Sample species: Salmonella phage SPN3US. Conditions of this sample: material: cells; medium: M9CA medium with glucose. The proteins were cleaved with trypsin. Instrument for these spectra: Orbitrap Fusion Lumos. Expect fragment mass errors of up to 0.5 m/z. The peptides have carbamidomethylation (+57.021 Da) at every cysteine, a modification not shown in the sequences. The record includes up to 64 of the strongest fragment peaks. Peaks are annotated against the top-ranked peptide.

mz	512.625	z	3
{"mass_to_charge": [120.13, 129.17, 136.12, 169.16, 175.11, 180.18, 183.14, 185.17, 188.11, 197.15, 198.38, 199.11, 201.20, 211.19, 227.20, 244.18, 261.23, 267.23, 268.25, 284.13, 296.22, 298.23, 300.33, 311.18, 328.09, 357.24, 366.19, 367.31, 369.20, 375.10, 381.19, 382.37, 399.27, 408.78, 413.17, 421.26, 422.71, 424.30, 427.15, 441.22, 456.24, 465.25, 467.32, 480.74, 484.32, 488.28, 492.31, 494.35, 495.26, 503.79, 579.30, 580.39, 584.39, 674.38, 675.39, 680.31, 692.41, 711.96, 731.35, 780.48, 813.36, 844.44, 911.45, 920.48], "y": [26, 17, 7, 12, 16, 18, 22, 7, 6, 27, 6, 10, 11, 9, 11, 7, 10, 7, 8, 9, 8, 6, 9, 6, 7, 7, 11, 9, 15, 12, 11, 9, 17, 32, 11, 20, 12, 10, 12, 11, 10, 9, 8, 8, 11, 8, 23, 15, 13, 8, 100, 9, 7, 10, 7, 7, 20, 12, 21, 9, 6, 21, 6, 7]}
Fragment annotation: 175.11 y1, 421.26 y3, 211.19 y3(2+), 492.31 y4, 579.30 y5, 692.41 y6, 920.48 y8, 711.96 y12(2+), 261.23 b2, 375.10 b3, 188.11 b3(2+), 488.28 b4, 731.35 b6, 366.19 b6(2+), 844.44 b7, 422.71 b7(2+), 120.13 Imm-F, 580.39 y5 iso1
Plausible peptides: {"IM[+15.9949]NLKDIISAFVR": "99%"}
Mods: oxidation on M2
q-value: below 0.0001
Measured neutral mass: 1534.853 Da
Order not shown by the fragments: F11-V12